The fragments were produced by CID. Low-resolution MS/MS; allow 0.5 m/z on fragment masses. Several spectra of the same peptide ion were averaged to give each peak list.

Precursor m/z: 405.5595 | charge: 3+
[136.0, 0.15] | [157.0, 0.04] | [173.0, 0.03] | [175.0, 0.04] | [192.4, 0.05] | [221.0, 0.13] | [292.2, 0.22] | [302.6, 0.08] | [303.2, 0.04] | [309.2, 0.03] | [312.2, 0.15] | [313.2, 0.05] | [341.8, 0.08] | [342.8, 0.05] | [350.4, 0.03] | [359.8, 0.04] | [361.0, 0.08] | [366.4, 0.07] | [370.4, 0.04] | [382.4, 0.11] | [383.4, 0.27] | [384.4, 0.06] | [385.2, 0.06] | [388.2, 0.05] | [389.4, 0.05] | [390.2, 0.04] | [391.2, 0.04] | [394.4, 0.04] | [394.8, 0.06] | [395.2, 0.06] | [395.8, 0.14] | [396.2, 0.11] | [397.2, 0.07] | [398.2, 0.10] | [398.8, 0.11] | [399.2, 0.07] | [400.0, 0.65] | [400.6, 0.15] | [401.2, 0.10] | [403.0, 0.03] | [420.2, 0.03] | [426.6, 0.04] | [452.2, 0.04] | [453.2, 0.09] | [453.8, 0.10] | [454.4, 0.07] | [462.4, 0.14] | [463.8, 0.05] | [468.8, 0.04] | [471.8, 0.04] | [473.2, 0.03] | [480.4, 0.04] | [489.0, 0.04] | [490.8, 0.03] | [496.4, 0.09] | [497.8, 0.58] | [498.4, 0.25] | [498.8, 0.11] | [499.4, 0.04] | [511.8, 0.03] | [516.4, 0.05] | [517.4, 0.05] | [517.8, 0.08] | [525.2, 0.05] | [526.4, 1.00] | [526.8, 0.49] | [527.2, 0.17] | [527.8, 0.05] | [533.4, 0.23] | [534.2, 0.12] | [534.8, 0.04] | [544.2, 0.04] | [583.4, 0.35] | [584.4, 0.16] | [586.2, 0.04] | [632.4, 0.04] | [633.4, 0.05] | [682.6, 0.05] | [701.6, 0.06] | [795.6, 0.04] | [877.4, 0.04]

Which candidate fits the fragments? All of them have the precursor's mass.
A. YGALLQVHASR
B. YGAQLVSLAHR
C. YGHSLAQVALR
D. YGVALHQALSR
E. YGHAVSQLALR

B (YGAQLVSLAHR). Totals of matched b and y ions: 7 for A, 19 for B, 6 for C, 6 for D and 6 for E.

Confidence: 0.99
Matched peaks:
m/z 312.2: y2
m/z 383.4: y3
m/z 496.4: y4
m/z 583.4: y5
m/z 682.6: y6
m/z 341.8: y6++
m/z 795.6: y7
m/z 398.2: y7++
m/z 462.4: y8++
m/z 497.8: y9++
m/z 526.4: y10++
m/z 221.0: b2
m/z 420.2: b4
m/z 533.4: b5
m/z 632.4: b6
m/z 292.2: b3 or y5++
m/z 400.0: p-H2O+++
m/z 136.0: imm. Y
m/z 384.4: y3 13C
m/z 584.4: y5 13C